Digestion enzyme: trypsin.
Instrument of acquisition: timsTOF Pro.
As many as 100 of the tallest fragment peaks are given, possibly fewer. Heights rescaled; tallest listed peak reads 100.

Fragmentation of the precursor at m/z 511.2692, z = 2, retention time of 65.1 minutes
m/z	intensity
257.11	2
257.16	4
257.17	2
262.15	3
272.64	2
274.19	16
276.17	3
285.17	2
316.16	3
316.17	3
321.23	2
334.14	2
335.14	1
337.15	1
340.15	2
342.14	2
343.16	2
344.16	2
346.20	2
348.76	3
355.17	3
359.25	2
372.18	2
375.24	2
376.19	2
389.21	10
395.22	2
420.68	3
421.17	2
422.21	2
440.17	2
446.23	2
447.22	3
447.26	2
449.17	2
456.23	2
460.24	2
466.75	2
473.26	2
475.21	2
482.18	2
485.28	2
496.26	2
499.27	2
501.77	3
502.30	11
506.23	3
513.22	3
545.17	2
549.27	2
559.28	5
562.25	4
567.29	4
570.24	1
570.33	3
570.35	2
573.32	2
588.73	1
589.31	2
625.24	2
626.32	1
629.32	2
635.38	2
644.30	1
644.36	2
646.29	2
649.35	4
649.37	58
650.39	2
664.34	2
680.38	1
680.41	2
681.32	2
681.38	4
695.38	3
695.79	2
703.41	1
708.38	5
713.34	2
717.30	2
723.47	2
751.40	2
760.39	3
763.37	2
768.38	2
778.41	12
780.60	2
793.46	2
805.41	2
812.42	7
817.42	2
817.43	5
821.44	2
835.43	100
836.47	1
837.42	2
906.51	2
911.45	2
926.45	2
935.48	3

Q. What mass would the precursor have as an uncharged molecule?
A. First m/z − 1.00728, then × 2: 1020.524 Da.

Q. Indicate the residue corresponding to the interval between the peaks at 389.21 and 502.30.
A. The distance between the peaks is 113.09, which fits the residue mass of leucine or isoleucine (L/I), 113.08.

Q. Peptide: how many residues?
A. The peptide is 9 residues long.

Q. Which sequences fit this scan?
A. SVGEFLDVR
Confidence: confident, 99%

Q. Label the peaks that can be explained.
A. y2-NH3 (257.16), y2 (274.19), internal-GEF (334.14), y3-NH3 (372.18), y3 (389.21), y4 (502.30), y5 (649.37), y6-H2O (760.39), y6 (778.41), y7-H2O (817.42), y7 (835.43)

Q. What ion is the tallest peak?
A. mz=835.43; ion=y7; description=the last 7 residues (GEFLDVR), charge 1+

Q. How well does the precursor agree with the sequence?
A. Theory gives m/z 511.2693; the error is then -0.2 ppm.

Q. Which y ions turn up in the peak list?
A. y2, y3, y4, y5, y6 and y7.

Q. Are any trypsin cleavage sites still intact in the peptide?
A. Count: 0.